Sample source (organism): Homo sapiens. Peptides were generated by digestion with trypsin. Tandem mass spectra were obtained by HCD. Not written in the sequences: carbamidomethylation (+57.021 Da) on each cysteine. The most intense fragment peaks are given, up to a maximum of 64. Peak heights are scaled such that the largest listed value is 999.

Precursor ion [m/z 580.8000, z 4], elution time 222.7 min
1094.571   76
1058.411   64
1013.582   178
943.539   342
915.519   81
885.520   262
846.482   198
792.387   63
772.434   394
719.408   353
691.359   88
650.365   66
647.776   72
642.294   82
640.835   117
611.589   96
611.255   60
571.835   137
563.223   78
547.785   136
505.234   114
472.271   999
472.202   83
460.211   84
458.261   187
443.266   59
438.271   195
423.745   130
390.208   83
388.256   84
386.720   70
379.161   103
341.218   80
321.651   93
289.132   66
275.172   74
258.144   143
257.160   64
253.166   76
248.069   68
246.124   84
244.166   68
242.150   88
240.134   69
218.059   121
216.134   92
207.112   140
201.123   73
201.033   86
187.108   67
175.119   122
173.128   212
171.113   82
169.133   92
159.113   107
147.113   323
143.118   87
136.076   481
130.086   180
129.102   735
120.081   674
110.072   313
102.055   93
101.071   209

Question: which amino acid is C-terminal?
The residue is lysine (K).

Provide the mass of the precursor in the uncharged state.
Evaluating 4 × (m/z − 1.00728) gives 2319.171 Da.

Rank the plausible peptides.
SKYGIENFTSVSCKPPSPPPK [90%]

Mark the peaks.
y1 +K = 147.113, y2 +P = 244.166, y3 +P = 341.218, y3++ = 171.113, y4 +P = 438.271, y7 +PPS = 719.408, y10 +SCK = 1094.571, y10++ = 547.785, y12++ +SV = 640.835, y13++ +T = 691.359, b2 +SK = 216.134, b7 = 792.387, y1-H2O = 129.102, y1-NH3 = 130.086, Imm-E = 102.055, Imm-F = 120.081, Imm-Y = 136.076

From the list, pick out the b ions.
b2 and b7.